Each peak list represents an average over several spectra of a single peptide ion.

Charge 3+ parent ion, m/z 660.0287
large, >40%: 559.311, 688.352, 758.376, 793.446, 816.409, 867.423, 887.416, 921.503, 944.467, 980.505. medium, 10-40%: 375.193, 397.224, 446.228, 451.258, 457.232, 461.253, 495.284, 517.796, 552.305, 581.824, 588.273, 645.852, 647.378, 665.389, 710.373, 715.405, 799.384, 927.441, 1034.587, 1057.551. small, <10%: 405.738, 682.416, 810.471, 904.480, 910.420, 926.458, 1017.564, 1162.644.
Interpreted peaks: 375.193 y3 +EAR | 446.228 y4 +A | 559.311 y5 +L | 688.352 y6 +E | 816.409 y7 +Q | 944.467 y8 +Q | 1057.551 y9 +L | 451.258 b4 | 552.305 b5 +T | 665.389 b6 +I | 793.446 b7 +Q | 397.224 b7(2+) | 921.503 b8 +Q | 461.253 b8(2+) | 1034.587 b9 +L | 517.796 b9(2+) | 1162.644 b10 +Q | 581.824 b10(2+) | 645.852 b11(2+) +Q | 710.373 b12(2+) +E | 799.384 y7-NH3 | 926.458 y8-H2O | 927.441 y8-NH3 | 647.378 b6-H2O | 904.480 b8-NH3 | 1017.564 b9-NH3
Matches:
1. SLLHTIQQLQQELAEAR (prob. 0.99)
Molecular formula: C85H144N26O28; Calculated mass: 1977.0643 Da; Matched intensity: 70%; Bond coverage: 11 of 16; Residues whose order the peaks leave open: S1-H4, E15-R17

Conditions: Taxonomy: Zea mays. MS2 fragmentation method: CID.